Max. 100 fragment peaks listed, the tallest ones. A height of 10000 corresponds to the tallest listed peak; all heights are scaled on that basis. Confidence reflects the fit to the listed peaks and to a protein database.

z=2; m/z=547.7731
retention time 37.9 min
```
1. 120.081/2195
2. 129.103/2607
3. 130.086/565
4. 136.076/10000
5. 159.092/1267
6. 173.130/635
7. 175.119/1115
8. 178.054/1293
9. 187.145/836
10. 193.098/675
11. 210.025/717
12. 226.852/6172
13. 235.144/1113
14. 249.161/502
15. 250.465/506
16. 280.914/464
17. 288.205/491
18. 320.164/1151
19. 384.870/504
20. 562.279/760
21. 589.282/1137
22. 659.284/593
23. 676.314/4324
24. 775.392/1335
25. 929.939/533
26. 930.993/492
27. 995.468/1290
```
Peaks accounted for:
- 589.282: y5
- 676.314: y6
- 775.392: y7
- 995.468: y9
- 320.164: b3
- 659.284: y6-NH3
- 129.103: a2
- 136.076: immonium Y
- 159.092: immonium W
Likeliest peptide: VGYVSGWGRN
How sure: 0.90
Monoisotopic mass: 1093.5305 Da
Cleavages seen: 4 of 9
Protein match: Haptoglobin (LOC100067869, F6XWM5)
Location: 238-247
Precursor neutral mass: 1093.532 Da
Order not shown by the fragments: G2-Y3, G6-N10

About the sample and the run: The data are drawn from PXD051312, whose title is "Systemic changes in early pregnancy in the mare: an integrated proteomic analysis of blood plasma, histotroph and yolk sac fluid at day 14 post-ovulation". The sample originates from Equus caballus. Plasma lysed in Na2CO3 with inhibitors, sonicated, urea/thiourea denatured, reduced (DTT), alkylated (iodoacetamide), Lys-C/trypsin digested, lipids precipitated with formic acid, desalted; processed in batches of 12; LC-MS/MS on Orbitrap (Exactive Plus / Exploris 480). Experimental condition: health: non-pregnant; time: day 14 post-ovulation. The protease here was trypsin. Fragmentation mode: HCD.